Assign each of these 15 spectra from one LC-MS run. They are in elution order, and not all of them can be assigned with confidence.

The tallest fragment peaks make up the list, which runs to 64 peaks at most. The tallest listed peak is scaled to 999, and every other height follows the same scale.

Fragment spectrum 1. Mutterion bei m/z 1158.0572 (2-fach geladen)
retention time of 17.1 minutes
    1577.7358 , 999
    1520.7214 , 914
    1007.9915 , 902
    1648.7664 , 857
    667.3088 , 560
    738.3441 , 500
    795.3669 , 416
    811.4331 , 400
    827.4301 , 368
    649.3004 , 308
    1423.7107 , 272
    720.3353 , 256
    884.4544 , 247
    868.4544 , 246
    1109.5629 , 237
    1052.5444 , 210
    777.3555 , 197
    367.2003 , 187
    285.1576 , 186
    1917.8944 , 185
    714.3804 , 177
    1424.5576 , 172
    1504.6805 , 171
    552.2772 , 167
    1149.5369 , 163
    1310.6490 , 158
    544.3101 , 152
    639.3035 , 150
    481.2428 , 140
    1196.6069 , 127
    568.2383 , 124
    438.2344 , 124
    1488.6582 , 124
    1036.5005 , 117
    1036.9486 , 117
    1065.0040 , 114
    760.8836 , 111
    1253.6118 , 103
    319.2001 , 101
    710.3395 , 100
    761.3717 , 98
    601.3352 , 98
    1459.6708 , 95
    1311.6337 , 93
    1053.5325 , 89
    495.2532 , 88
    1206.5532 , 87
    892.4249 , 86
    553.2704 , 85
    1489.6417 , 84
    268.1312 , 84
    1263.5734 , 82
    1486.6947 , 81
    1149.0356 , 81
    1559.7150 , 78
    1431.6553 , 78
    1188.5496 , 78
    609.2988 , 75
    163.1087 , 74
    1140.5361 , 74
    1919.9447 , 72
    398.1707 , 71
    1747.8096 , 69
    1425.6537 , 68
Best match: none found

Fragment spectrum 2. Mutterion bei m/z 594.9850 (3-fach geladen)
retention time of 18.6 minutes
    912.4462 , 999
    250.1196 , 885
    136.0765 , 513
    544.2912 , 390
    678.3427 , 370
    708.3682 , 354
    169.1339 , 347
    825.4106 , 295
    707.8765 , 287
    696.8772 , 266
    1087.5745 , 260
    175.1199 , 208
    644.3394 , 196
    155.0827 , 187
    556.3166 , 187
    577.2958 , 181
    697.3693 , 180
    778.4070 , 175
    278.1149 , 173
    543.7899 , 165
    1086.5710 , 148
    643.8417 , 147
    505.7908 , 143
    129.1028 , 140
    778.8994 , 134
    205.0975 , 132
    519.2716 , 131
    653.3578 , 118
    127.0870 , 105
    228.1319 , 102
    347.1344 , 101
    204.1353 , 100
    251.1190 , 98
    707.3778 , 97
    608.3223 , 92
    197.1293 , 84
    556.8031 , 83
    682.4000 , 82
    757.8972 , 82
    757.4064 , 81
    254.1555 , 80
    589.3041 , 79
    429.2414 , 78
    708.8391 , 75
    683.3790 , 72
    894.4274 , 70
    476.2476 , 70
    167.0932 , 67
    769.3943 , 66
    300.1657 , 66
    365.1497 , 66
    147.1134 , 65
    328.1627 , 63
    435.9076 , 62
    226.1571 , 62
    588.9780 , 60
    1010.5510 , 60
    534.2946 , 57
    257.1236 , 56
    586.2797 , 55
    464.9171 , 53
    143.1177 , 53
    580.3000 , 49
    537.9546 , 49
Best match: GGIYSH(cam)TPVSLGRPER
Chance of being right: 40%
Matched peaks:
imm(Y)	136.08
y1	175.12
y9²⁺	505.79
y13³⁺	519.27
y10²⁺	556.32
precursor-H2O³⁺	588.98
precursor-NH3³⁺	589.30
y11²⁺	653.36
y12²⁺	696.88
y13-H2O²⁺	769.39
y13²⁺	778.41

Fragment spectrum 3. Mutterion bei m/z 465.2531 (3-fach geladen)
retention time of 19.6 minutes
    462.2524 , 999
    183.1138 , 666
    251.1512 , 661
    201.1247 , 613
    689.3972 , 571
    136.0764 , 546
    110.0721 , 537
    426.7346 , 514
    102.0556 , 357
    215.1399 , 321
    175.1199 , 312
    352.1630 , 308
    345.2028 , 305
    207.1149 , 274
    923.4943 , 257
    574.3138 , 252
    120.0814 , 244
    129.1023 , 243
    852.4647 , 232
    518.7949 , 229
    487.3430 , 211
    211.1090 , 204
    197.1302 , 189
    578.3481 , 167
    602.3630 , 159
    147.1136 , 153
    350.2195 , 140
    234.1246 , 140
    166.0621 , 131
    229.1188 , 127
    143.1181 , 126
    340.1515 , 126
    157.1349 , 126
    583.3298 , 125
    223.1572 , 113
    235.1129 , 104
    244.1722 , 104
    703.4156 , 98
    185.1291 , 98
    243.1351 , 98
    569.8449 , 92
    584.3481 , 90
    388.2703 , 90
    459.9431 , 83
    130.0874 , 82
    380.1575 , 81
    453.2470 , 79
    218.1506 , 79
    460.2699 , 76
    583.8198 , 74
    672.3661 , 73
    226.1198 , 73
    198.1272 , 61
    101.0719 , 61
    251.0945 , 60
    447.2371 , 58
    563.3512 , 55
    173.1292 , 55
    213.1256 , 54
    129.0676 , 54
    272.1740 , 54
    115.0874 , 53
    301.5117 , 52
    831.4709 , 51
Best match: EVEIAYSDVAK(me)R
Chance of being right: 90%
PTMs: methylation on K11; Protein's organism: Homo sapiens
Matched peaks:
a1	102.06
imm(Y)	136.08
int IA-CO	157.13
y1	175.12
int IA	185.13
a2	201.12
b2-H2O	211.11
int EI-CO	215.14
b2	229.12
int EI	243.14
y4²⁺	244.17
b3-H2O	340.15
y6²⁺	345.20
y3	388.27
y7²⁺	426.73
y8-H2O²⁺	453.25
y8²⁺	462.25
y4	487.34
y9²⁺	518.79
y10-H2O²⁺	574.31
y5-H2O	584.35
y5	602.36
y6-NH3	672.37
y6	689.40
y7	852.46
y8	923.49

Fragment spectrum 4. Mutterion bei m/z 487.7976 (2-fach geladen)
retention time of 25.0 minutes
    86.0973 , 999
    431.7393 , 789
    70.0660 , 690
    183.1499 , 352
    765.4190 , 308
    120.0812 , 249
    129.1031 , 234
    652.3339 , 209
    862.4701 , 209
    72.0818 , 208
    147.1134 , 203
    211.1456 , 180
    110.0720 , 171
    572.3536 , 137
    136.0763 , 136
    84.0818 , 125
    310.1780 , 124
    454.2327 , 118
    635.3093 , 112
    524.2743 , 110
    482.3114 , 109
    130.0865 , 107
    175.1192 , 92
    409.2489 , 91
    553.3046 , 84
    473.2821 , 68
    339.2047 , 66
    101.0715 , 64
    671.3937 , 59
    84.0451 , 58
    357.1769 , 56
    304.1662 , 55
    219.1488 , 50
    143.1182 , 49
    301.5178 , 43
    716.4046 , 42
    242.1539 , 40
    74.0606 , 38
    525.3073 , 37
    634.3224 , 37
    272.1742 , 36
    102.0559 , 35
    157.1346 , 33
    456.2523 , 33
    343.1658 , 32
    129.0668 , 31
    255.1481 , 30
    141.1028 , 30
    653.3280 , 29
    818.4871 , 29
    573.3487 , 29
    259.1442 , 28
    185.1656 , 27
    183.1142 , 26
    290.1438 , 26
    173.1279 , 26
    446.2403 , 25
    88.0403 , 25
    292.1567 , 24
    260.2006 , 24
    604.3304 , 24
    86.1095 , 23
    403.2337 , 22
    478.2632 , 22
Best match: GVFVVAAK(fo)R
Chance of being right: 70%
Matched peaks:
imm(V)	72.08
imm(F)	120.08
a2	129.10
y1	175.12
b3	304.17
b4	403.23
y4-NH3	456.25
y4	473.28
y5	572.35
b6	573.35
y7	818.49

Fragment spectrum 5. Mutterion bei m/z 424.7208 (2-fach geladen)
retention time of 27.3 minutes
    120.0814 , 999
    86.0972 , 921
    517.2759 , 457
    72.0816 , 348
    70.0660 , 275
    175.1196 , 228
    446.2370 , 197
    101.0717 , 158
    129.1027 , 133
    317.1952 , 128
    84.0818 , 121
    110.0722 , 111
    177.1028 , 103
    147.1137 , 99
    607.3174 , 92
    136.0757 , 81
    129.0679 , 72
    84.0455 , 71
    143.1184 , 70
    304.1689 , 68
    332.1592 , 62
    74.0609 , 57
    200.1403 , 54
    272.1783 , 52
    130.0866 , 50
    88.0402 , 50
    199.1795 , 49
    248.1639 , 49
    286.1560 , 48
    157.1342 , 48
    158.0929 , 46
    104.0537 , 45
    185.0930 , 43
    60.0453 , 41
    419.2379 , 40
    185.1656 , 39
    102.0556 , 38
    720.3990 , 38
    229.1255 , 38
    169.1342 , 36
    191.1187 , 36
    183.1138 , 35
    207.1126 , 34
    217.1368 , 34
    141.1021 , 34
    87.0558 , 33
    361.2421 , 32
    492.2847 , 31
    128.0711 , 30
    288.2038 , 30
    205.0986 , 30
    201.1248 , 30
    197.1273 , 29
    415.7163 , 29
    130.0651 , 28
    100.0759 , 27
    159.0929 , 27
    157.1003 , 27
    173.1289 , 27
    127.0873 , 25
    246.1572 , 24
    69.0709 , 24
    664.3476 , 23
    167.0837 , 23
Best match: (fo)-VGFAEAAR
Chance of being right: 90%
PTMs: formylation on the N-terminus; Protein's organism: Homo sapiens
Matched peaks:
imm(V)	72.08
imm(E-H2O)	84.05
a1	100.08
imm(E)	102.06
imm(F)	120.08
b1	128.07
y1-NH3	158.09
b2-H2O	167.08
y1	175.12
int GF-CO	177.10
b2	185.09
int GF	205.10
y2	246.16
a3	304.17
y3	317.20
b3	332.16
precursor-H2O²⁺	415.72
y4	446.24
y5	517.28
y6	664.35

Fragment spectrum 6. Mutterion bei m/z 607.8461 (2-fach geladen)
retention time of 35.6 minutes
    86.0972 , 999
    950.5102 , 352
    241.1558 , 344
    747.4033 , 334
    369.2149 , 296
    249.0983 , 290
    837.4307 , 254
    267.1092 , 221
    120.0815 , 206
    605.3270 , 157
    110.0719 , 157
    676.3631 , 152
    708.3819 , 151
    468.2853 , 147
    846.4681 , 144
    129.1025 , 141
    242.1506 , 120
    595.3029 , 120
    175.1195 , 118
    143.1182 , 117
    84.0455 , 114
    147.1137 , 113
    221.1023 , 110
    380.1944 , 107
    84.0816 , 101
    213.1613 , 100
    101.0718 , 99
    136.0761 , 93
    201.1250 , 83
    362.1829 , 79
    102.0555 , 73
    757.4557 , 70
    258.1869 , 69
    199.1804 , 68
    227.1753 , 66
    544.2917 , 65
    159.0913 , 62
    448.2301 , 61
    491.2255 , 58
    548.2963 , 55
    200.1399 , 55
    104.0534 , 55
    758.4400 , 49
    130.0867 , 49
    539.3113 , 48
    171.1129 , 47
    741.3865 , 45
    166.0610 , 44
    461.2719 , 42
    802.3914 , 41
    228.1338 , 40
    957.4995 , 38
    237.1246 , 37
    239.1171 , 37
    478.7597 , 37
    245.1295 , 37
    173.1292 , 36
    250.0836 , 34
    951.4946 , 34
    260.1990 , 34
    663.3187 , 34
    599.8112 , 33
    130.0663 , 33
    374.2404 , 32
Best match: (fo)-VIQVAAGSSNLK
Chance of being right: 90%
PTMs: formylation on the N-terminus; Protein's organism: Homo sapiens
Matched peaks:
imm(Q-NH3)	84.05
imm(K-NH3)	84.08
imm(L/I)	86.10
imm(Q)	101.07
y1-H2O	129.10
y1-NH3	130.09
int VA-CO	143.12
y1	147.11
int VA	171.11
int QV-CO	200.14
a2	213.16
int QV	228.13
b2	241.16
int IQ	242.15
y2	260.20
b3	369.21
y3	374.24
y4	461.27
b4	468.29
y10-H2O²⁺	478.76
b5	539.31
y5	548.30
y6	605.33
y7	676.36
y8	747.40
y9	846.47
y10-NH3	957.50

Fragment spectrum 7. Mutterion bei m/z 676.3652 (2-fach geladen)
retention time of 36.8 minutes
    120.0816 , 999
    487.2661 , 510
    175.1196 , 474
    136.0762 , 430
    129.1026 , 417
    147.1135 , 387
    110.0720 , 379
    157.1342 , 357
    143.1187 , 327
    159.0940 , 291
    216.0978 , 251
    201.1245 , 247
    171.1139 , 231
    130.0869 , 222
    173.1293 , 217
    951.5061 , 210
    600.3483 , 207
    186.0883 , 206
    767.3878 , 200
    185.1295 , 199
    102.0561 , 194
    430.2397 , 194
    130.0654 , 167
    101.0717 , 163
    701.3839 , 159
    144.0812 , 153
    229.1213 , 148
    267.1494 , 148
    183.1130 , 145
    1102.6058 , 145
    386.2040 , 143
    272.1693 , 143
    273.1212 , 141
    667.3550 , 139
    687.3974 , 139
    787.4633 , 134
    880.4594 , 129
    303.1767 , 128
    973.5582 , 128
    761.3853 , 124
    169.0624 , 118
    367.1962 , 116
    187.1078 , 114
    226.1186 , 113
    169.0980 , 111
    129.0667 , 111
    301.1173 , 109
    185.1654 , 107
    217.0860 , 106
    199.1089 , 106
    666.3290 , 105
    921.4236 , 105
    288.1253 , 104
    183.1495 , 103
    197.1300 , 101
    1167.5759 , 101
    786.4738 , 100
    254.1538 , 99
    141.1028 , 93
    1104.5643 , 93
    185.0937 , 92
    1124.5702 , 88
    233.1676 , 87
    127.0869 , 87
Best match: ALSEALTE(cam)LGYK
Chance of being right: 35%
Matched peaks:
y1-H2O	129.10
y1-NH3	130.09
imm(Y)	136.08
y1	147.11
a2	157.13
b2	185.13
b3-H2O	254.15
y3	367.20
y5	666.33
precursor-H2O²⁺	667.36
y6	767.39
y7	880.46
y8	951.51
y10	1167.58

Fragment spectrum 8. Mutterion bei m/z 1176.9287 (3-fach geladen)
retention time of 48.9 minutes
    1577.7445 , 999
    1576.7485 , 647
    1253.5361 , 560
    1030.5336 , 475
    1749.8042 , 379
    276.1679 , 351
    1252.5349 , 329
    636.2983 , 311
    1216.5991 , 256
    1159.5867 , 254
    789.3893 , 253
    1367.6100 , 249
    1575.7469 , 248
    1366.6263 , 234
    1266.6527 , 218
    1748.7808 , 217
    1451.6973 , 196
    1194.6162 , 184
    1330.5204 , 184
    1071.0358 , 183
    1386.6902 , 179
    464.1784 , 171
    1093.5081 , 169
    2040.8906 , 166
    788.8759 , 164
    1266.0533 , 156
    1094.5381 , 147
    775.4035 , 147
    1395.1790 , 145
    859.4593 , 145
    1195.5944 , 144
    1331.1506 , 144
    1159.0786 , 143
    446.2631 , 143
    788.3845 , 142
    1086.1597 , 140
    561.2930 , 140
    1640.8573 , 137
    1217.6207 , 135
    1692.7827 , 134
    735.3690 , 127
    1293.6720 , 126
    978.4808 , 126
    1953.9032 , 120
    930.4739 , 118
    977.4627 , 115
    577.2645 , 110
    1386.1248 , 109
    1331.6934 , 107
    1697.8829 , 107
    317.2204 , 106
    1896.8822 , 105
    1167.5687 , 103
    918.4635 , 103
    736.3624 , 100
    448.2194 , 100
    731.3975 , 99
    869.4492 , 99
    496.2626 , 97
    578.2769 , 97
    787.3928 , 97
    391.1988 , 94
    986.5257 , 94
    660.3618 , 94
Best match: WSGPLSLQEVDEQPQHPLH(cam)VTYAGAAVDELGK
Chance of being right: 20%
Alternative assignments: WSGPLSLQEVDEQPQH(cam)PLHVTYAGAAVDELGK - 20%
Too few site-determining ions to place the modification firmly.
Matched peaks (first sequence):
y3	317.22
y4	446.26
y5	561.29
y6	660.36
y7	731.40
y14-H2O²⁺	735.37
y9	859.46
b8	869.45
y10	930.47
y19²⁺	1030.53
y21²⁺	1159.08
b20-NH3²⁺	1159.59
y12	1194.62
y22²⁺	1216.60
y13	1293.67
b13-H2O	1451.70
y16	1697.88

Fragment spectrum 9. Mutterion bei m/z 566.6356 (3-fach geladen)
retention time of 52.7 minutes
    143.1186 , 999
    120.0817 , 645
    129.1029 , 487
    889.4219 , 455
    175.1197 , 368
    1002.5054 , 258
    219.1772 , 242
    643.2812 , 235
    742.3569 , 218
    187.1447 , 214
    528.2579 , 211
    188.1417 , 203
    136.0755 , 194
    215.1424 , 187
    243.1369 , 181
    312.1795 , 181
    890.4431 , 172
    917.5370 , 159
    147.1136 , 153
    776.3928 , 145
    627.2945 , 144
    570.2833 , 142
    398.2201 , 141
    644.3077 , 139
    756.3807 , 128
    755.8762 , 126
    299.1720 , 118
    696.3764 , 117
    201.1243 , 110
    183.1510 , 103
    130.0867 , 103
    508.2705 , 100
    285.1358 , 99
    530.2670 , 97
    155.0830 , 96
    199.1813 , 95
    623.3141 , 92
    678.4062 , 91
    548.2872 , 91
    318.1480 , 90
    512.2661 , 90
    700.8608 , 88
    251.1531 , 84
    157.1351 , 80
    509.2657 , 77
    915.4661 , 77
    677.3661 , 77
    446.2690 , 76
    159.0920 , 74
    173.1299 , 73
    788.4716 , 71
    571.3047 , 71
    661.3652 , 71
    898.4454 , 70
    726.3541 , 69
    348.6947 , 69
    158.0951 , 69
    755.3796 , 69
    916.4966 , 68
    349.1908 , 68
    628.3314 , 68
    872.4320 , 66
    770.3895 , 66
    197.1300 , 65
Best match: (cam)-LQLFHLFVDSEHR
Chance of being right: 75%
Matched peaks:
imm(F)	120.08
a1	143.12
y1-NH3	158.10
y1	175.12
int HL	251.15
int FH	285.14
b2	299.17
y2	312.18
b5²⁺	348.69
int LFH	398.22
y4	528.26
y9²⁺	570.28
y5	643.28
b5	696.38
y6	742.36
y12-H2O²⁺	755.38
y12-NH3²⁺	755.88
y12-NH3²⁺ 13C	756.38
y7	889.42
y8	1002.51

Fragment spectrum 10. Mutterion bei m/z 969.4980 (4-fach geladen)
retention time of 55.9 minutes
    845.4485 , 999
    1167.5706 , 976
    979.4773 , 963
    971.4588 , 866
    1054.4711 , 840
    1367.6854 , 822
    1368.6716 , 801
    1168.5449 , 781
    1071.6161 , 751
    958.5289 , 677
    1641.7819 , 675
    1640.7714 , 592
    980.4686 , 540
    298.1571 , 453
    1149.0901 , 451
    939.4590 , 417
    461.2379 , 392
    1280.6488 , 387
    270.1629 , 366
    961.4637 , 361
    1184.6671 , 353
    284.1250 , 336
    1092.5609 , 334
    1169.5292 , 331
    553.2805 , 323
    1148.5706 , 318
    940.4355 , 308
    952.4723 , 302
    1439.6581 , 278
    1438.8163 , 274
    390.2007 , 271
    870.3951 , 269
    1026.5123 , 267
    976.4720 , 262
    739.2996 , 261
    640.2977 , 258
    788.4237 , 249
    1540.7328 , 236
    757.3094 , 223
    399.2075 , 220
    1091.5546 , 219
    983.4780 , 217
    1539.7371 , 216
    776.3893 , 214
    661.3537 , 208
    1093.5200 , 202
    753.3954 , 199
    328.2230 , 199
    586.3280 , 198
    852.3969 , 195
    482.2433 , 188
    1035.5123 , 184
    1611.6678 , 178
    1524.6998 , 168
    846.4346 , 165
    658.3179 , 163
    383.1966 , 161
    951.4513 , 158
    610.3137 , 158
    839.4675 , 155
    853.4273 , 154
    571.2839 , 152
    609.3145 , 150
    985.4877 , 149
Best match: RNENQLIIFADDTYPRWVTTASLLDYDTVAGADK as its M+3 isotope
Chance of being right: 85%
PTMs: none; Protein's organism: Homo sapiens
Matched peaks:
y4	390.20
y5	461.24
y7	661.35
y8	776.39
y23³⁺	853.43
y9	939.46
y10	1054.47
y11	1167.57
y12	1280.65
y13	1367.69
y15	1539.74
y15 13C	1540.73
y16	1640.77
y16 13C	1641.78

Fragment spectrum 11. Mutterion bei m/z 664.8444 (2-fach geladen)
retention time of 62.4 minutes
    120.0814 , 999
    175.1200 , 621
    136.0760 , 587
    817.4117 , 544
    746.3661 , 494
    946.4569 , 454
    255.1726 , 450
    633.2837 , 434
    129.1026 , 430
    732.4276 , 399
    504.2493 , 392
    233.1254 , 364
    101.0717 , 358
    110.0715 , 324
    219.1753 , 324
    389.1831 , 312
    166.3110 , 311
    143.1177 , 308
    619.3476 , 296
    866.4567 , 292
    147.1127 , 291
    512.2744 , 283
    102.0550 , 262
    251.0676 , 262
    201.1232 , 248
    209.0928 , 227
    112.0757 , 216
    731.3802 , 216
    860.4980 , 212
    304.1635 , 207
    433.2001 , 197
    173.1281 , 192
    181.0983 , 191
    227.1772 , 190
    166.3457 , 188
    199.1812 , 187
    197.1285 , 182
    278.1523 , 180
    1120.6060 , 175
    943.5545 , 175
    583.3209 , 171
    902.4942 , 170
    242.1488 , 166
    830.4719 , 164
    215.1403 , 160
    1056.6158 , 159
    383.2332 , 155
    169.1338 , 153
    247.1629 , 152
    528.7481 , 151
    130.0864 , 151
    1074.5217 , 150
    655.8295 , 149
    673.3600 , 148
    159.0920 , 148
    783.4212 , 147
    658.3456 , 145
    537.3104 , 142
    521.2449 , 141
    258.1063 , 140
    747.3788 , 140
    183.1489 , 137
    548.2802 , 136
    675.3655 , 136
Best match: (fo)-LLQEALEAEER
Chance of being right: 90%
PTMs: formylation on the N-terminus; Protein's organism: Homo sapiens
Matched peaks:
imm(Q)	101.07
imm(E)	102.06
y1	175.12
a2	227.18
b2	255.17
y2	304.16
b3	383.23
y3	433.20
y4	504.25
b4	512.27
y9-H2O²⁺	528.75
b5	583.32
y5	633.28
precursor-H2O²⁺	655.83
y6	746.37
y7	817.41
y8	946.46
y9	1074.52

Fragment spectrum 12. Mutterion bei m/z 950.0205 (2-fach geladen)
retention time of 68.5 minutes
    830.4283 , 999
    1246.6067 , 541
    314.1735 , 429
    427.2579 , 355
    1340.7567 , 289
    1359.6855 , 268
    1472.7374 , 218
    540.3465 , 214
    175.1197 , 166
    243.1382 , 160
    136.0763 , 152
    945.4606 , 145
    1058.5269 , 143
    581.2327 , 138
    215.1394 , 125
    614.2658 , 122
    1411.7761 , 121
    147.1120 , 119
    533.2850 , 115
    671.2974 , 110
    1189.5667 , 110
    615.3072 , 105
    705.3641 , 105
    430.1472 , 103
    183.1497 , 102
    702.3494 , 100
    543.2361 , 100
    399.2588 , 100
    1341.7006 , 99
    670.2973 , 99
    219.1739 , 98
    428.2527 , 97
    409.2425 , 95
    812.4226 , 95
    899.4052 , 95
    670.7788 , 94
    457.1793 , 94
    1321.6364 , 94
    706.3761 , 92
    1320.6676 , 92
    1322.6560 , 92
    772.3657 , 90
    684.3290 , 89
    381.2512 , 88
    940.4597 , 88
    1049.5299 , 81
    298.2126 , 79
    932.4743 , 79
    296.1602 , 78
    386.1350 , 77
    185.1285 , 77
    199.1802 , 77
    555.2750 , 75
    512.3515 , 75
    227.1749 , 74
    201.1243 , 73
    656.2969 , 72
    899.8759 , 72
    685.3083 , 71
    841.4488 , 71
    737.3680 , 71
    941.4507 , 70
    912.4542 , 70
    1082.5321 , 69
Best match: ELAILLGMLDPAEK(me)DEK
Chance of being right: 50%
Alternative assignments: ELAILLGMLDPAEKDE(me)K - 20%; ELAILLGMLDPAEKD(me)EK - 15%
Too few site-determining ions to place the modification firmly.
Protein's organism: Homo sapiens
Matched peaks (first sequence):
y1	147.11
int LA	185.13
int IL-CO	199.18
a2	215.14
int IL	227.17
b2	243.14
b3-H2O	296.16
int LAI	298.21
b3	314.17
a4	399.26
b4-H2O	409.24
b4	427.26
y4	533.29
b5	540.35
int PAEK(me)D	555.28
b15²⁺	812.42
y7	830.43
y8	945.46
y9	1058.53
y10	1189.57
y11	1246.61
y12	1359.69
y13	1472.74

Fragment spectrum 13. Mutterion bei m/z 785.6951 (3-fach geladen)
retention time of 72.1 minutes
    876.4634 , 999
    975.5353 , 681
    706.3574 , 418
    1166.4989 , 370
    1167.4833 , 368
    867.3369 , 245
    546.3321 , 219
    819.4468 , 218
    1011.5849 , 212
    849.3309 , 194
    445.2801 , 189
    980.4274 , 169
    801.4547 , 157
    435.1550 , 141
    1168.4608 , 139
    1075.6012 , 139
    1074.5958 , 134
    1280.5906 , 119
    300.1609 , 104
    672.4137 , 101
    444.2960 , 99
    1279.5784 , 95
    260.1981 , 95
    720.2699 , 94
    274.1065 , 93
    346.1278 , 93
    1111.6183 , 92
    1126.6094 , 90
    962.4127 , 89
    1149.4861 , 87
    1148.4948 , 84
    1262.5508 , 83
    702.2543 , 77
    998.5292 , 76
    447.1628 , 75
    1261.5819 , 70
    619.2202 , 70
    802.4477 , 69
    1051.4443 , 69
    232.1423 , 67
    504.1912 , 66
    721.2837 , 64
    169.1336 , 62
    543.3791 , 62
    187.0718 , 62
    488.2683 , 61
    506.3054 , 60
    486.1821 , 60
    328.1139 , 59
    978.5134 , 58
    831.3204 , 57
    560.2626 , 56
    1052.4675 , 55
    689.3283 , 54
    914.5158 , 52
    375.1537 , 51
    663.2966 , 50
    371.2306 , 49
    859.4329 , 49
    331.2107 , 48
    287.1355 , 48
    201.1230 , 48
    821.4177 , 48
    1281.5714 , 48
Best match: DC(triox)PVSSYNEWDPLEEVIVGR
Chance of being right: 35%
Matched peaks:
y2	232.14
y3	331.21
y4	444.30
y9²⁺	506.31
y6	672.41
y7	801.45
y8	914.52
y9	1011.58
y10	1126.61

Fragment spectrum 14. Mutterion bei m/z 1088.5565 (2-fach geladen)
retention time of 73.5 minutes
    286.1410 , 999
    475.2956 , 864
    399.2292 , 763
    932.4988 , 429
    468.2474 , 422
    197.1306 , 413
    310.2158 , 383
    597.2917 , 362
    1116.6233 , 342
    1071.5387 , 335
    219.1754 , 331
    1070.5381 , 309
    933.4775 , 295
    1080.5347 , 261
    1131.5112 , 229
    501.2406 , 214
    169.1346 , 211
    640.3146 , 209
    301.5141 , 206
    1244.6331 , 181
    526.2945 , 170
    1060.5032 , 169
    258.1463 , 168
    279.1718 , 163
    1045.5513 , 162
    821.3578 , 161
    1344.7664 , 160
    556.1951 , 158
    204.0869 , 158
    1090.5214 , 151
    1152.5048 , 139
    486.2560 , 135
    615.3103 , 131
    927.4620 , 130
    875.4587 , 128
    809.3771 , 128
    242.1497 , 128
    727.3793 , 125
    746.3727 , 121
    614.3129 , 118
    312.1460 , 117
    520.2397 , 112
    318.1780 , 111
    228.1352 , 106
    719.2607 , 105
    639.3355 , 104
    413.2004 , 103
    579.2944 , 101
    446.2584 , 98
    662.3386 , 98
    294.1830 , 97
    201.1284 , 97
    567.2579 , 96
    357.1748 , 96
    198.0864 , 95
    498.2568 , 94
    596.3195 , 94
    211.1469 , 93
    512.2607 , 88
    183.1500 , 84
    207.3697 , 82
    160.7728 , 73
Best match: no confident match

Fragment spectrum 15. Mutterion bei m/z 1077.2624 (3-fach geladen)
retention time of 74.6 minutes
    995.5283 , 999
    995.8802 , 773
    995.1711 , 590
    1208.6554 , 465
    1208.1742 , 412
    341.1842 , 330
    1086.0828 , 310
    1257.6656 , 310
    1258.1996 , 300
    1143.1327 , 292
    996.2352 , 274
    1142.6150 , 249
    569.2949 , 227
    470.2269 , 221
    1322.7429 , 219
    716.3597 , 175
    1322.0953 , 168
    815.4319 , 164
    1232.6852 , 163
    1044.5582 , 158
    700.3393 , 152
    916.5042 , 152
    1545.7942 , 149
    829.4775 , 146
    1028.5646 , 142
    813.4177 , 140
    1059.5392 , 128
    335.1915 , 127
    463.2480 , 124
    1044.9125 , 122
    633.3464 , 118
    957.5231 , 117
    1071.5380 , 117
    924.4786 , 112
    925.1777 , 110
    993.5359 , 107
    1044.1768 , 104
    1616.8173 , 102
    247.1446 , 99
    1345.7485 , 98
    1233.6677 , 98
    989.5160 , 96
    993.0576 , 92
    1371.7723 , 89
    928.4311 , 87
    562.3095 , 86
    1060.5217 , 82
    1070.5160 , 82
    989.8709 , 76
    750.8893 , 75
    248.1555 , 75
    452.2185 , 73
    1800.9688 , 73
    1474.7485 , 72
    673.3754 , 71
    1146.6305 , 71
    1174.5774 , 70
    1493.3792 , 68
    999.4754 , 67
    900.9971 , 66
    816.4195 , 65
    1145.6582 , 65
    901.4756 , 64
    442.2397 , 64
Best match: VFPDKEVMLDAALALAAEISSK(me)SPVAVQSTK
Chance of being right: 85%
PTMs: methylation on K22; Protein's organism: Homo sapiens
Matched peaks:
b2	247.14
y3	335.19
y4	463.25
y5	562.31
y6	633.35
y13²⁺	673.38
b6	716.36
b14²⁺	750.89
b7	815.43
y8	829.48
y18²⁺	901.00
y9	916.50
y20²⁺	993.06
b9	1059.54
y22²⁺	1086.08
y11	1145.66
b10	1174.58
y24²⁺	1208.17
y12	1232.69
y13	1345.75

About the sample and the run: The sample comes from Homo sapiens. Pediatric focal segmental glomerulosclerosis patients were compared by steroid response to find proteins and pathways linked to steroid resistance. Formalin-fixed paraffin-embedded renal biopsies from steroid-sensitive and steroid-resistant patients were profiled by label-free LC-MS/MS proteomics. Experimental condition: material: kidney biopsy, formalin-fixed paraffin-embedded; clinical group: focal segmental glomerulosclerosis (children). Digestion enzyme: trypsin. Spectra from Q Exactive HF, fragmentation method HCD.